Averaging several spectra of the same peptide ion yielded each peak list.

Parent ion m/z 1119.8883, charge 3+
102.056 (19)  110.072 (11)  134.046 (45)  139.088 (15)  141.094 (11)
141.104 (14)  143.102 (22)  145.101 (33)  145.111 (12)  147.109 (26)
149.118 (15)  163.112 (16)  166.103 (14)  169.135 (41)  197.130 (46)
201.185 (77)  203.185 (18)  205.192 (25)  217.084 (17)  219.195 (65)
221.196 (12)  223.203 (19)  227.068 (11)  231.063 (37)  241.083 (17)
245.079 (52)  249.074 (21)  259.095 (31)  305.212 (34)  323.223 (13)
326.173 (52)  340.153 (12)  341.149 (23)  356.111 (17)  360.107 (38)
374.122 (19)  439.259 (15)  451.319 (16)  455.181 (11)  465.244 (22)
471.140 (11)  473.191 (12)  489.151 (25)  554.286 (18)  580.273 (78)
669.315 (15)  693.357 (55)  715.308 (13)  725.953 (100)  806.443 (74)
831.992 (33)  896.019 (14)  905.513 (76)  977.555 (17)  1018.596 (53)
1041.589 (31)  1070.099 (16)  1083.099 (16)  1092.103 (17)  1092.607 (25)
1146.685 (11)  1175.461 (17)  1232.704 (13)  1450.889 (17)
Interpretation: [iTRAQ8plex]-C[Carbamidomethyl]DLLVIK[iTRAQ8plex]PDQYQTPVELDDEEDD (confident)
Monoisotopic mass: 3356.6431 Da; Protein: Universal stress protein E (uspE, P0AAC0); Location: 294-316
Fragment ions:
mz,ion
134.046,y1
249.074,y2
1175.461,y10
465.244,b1
580.273,b2
693.357,b3
806.443,b4
905.513,b5
1018.596,b6
1450.889,b7
725.953,b7^2
831.992,b9^2
896.019,b10^2
977.555,b11^2
1041.589,b12^2
1092.103,b13^2
231.063,y2-H2O
360.107,y3-H2O
489.151,y4-H2O
1083.099,b13-H2O^2
169.135,int(PV-CO)
197.130,int(PV)
217.084,int(DE-CO)
227.068,int(DE-H2O)
241.083,int(EE-H2O)
245.079,int(DE)
259.095,int(EE)
326.173,int(PVE)
341.149,int(PDQ)
356.111,int(DEE-H2O)
374.122,int(DEE)
439.259,int(PVEL)
473.191,int(ELDD)
554.286,int(PVELD)
669.315,int(PVELDD)
102.056,imm(E)
305.212,whole tag
1092.607,b13^2 isotope

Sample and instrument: The sample comes from Escherichia coli. The fragments were produced by HCD.